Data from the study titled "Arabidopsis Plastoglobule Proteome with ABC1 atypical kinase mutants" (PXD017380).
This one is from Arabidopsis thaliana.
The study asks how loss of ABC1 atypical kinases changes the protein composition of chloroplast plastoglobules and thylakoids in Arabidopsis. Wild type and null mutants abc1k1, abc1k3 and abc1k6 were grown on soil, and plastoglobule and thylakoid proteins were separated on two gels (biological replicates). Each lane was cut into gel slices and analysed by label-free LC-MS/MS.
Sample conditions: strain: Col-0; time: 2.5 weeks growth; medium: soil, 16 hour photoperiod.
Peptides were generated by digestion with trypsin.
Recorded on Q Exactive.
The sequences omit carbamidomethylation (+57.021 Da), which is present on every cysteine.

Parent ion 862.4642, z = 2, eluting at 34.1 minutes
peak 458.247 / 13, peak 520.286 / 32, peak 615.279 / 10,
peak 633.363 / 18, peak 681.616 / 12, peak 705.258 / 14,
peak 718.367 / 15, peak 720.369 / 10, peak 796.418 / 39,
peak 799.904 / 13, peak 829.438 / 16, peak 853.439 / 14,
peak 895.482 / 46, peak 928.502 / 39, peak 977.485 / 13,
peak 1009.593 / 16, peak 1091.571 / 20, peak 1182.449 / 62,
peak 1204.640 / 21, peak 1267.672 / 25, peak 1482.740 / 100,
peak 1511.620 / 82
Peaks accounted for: 633.363 [y6]; 796.418 [y7]; 829.438 [b7]; 853.439 [precursor-H2O^2+]; 895.482 [y8]; 928.502 [b8]; 1091.571 [b9]; 1204.640 [b10]; 1482.740 [y13]
Shortlist:
1. KLTDEEIVYISQSAK (90%)
Modified residues: none; Chemical formula: C76H126N18O27; Monoisotopic mass: 1722.9040 Da; Matched intensity: 50%; Measured neutral mass: 1722.914 Da